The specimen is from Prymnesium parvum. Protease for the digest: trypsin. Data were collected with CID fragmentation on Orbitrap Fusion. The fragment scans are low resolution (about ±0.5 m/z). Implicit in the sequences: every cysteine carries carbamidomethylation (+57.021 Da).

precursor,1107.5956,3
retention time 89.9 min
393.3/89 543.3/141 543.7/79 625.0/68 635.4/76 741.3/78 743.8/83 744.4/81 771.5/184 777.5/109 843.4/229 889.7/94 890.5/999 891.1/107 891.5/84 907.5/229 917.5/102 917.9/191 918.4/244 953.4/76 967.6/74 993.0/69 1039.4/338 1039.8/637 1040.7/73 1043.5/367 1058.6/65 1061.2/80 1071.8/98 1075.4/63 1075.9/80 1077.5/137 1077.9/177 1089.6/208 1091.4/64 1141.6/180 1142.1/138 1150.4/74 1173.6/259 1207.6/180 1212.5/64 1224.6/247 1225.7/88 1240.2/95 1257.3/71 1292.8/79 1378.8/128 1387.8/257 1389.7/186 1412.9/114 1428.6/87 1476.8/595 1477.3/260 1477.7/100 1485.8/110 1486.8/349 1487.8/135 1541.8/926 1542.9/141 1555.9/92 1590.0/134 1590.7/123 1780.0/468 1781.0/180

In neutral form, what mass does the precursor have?
3319.765 Da. Working: subtract the proton mass 1.00728 from the m/z, then multiply by 3.

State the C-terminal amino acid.
The residue is lysine (K).

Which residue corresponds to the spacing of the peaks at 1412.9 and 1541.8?
The spacing comes out at 128.9. That corresponds to glutamate (E), residue mass 129.0.

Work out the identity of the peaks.
y5 (543.3), y8 (843.4), y10 (1039.4), y12 (1224.6), y13 (1387.8), y14 (1486.8), y14++ (743.8), y17 (1780.0), y17++ (890.5), y24++ (1257.3), y25++ (1292.8), y27++ (1378.8), y28++ (1428.6), y29++ (1476.8), y31++ (1555.9), b10 (907.5), b15 (1412.9), b16 (1541.8), b16++ (771.5), b19++ (918.4), b20++ (967.6), b22++ (1077.9), b23++ (1141.6), b28++ (1389.7), y23++ or y12-NH3 (1207.6), y12 isotope (1225.7), b16 isotope (1542.9), y17 isotope (1781.0)

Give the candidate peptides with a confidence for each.
LPSAPVATAVPLSHAEPPVVYGQPVATQPVEAK (0.99)

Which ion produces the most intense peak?
m/z 890.5 is y17++: the last 17 residues (PPVVYGQPVATQPVEAK), charge 2+.

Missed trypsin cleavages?
Zero.

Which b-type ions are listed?
b10, b15, b16, b19, b20, b22, b23 and b28.

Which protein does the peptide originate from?
Tudor domain-containing protein (AB1Y20_017167, A0AB34IBL6), residues 140 to 172.